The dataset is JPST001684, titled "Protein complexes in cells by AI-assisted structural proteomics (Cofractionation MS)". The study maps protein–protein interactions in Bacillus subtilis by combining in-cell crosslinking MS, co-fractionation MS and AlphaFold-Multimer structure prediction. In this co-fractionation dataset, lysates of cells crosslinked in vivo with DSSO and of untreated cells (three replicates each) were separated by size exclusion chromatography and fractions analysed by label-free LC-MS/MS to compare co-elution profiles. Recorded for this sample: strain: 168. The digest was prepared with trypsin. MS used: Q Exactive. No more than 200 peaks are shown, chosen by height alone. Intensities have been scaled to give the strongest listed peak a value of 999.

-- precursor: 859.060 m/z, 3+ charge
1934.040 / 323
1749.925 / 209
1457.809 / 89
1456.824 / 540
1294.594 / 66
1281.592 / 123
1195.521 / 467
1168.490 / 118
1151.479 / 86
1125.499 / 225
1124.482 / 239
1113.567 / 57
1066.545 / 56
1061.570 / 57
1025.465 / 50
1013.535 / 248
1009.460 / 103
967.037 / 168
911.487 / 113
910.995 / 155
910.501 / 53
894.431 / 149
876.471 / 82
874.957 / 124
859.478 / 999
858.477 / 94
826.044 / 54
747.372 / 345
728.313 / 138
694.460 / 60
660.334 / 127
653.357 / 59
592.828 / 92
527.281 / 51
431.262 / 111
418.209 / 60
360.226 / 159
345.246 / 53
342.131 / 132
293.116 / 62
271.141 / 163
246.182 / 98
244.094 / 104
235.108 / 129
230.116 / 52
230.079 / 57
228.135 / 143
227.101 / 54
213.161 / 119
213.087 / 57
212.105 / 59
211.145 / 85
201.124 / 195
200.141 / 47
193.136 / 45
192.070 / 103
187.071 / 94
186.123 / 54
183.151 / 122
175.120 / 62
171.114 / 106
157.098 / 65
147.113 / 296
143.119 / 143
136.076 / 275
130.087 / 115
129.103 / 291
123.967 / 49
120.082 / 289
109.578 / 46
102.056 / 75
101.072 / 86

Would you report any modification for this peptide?
Yep: oxidation on M6.

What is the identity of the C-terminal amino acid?
K, that is, lysine.

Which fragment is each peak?
147.113 [y1]; 246.182 [y2]; 360.226 [y3]; 431.262 [y4]; 660.334 [y6]; 747.372 [y7]; 894.431 [y8]; 1009.460 [y9]; 1124.482 [y10]; 1195.521 [y11]; 1294.594 [y12]; 157.098 [b2]; 271.141 [b3]; 418.209 [b4]; 728.313 [b6]; 1168.490 [b10]; 1281.592 [b11]; 130.087 [y1-NH3]; 1151.479 [b10-NH3]; 129.103 [a2]; 143.119 [internal-VA-CO]; 171.114 [internal-VA]; 187.071 [internal-AD]; 213.161 [internal-VL]; 227.101 [internal-PE]; 230.079 [internal-ND]; 235.108 [internal-FS]; 342.131 [internal-PED]; 102.056 [imm. E]; 120.082 [imm. F]; 136.076 [imm. Y]

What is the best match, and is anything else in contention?
GVNFYM(+15.99)PEDVLVADDFSNDANVK
Match confidence: confident, 99%

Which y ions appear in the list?
y1, y2, y3, y4, y6, y7, y8, y9, y10, y11 and y12.

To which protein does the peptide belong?
Phosphoglycerate kinase (pgk, P40924), residues 257 to 279.